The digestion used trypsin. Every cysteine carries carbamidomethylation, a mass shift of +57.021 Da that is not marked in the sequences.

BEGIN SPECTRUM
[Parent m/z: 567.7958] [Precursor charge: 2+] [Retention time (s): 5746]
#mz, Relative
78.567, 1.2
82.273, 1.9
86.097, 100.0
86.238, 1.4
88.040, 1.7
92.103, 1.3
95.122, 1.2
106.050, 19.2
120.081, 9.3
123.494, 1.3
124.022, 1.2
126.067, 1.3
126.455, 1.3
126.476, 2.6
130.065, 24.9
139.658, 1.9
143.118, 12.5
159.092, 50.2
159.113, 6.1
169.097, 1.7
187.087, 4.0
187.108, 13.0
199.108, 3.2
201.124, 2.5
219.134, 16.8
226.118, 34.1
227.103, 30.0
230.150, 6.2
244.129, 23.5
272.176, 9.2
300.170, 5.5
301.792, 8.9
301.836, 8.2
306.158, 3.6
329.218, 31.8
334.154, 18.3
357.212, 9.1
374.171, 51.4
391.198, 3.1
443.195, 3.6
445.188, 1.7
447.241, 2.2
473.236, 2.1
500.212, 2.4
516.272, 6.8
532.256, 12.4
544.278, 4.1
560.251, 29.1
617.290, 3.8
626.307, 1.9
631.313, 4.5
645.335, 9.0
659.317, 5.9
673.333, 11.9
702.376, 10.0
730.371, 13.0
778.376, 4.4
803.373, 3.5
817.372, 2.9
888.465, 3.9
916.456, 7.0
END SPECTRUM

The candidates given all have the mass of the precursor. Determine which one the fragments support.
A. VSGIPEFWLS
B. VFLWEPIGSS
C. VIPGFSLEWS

Answer A: VSGIPEFWLS.

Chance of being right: 99%
Marked peaks: Imm-L/I 86.097, y1-H2O 88.040, y1 106.050, Imm-F 120.081, Imm-W 159.092, a2 159.113, b2-H2O 169.097, b2 187.108, internal-PE-CO 199.108, y2-H2O 201.124, y2 219.134, b3-H2O 226.118, internal-PE 227.103, b3 244.129, internal-WL-CO 272.176, internal-WL 300.170, internal-FW-CO 306.158, a4 329.218, internal-FW 334.154, b4 357.212, internal-PEF 374.171, internal-FWL 447.241, internal-PEFW 560.251, internal-PEFWL 673.333, a7 702.376, b7 730.371, y6 778.376, a8 888.465, b8 916.456